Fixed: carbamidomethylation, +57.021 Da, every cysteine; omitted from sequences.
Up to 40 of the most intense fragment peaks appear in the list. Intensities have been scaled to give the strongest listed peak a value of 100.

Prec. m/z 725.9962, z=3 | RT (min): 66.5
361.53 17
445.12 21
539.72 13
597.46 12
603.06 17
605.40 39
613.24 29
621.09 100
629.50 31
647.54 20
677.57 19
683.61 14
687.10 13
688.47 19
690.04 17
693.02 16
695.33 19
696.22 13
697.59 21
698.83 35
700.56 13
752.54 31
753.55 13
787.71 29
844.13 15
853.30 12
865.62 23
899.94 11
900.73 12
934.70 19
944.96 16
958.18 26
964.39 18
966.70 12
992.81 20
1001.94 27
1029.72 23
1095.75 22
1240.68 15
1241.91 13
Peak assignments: 361.53 is y3 +VSR, 605.40 is y5 +DE, 752.54 is y6 +M[Oxidation], 865.62 is y7 +L, 966.70 is y8 +T, 1095.75 is y9 +E, 695.33 is y11++ +FM[Oxidation], 629.50 is b5, 700.56 is b6 +A, 787.71 is b7 +S, 934.70 is b8 +F, 844.13 is b14++, 958.18 is b16++ +EV, 683.61 is b6-NH3, 647.54 is b11-H2O++, 992.81 is b17-H2O++, 753.55 is y6 13C
Proposed sequence: RCQALASFM[Oxidation]ETLM[Oxidation]DEVSR (secure, 99%)
Formula: C88H146N26O32S3 | Precursor error: -4.2 ppm | Explained intensity: 43% | Backbone bonds with an ion: 12 of 17 | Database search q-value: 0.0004 | Species: Drosophila melanogaster

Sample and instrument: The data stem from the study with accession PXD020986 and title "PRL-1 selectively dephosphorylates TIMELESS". The biological material was derived from Drosophila melanogaster. Sample conditions: strain: S2; material: cells, immunoprecipitated gel band. The enzyme used for digestion was trypsin. Peptides were fragmented with CID and the spectra were recorded on LTQ Orbitrap Elite. Fragment m/z values are accurate only to about 0.5.